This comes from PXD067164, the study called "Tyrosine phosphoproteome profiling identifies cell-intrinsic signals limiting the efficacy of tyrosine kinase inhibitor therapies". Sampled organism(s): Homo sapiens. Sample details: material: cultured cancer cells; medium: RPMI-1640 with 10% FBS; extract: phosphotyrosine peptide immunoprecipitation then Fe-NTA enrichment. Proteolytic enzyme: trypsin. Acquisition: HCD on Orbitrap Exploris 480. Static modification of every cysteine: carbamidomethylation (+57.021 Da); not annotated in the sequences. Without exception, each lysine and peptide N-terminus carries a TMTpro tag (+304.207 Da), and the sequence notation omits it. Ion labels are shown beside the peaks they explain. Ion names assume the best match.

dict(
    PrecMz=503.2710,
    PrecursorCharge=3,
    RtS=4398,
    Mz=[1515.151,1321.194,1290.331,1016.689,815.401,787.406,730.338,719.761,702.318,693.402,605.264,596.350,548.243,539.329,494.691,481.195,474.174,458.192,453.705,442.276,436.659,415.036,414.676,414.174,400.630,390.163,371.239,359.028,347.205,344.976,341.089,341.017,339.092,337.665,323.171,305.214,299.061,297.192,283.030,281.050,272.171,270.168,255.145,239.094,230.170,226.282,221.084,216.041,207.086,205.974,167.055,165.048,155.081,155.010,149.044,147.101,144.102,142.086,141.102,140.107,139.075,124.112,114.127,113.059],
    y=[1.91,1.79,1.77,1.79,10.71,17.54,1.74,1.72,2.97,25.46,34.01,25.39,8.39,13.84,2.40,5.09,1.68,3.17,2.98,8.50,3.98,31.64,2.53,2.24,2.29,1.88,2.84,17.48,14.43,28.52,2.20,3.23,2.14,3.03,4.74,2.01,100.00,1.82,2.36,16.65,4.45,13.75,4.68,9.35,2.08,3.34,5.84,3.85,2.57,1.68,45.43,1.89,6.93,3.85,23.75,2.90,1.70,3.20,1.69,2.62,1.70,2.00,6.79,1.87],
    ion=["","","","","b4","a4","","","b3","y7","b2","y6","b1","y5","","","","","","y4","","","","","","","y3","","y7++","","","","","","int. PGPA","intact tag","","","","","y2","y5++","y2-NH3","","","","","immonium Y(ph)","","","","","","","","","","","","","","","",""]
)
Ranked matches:
  Y[+79.9663]GPLPGPAVPR (secure, 99%)
Modified residues: phosphorylation on Y1; Formula: C61[13C]7H108N15[15N]2O19P; Theoretical neutral mass: 1506.7921 Da; Error: -0.6 ppm; Share of listed intensity explained: 34%; From protein: Protein transport protein Sec16A (SEC16A, O15027); Residues: 489-499; Species: Homo sapiens; Residues the ladder does not order: P10-R11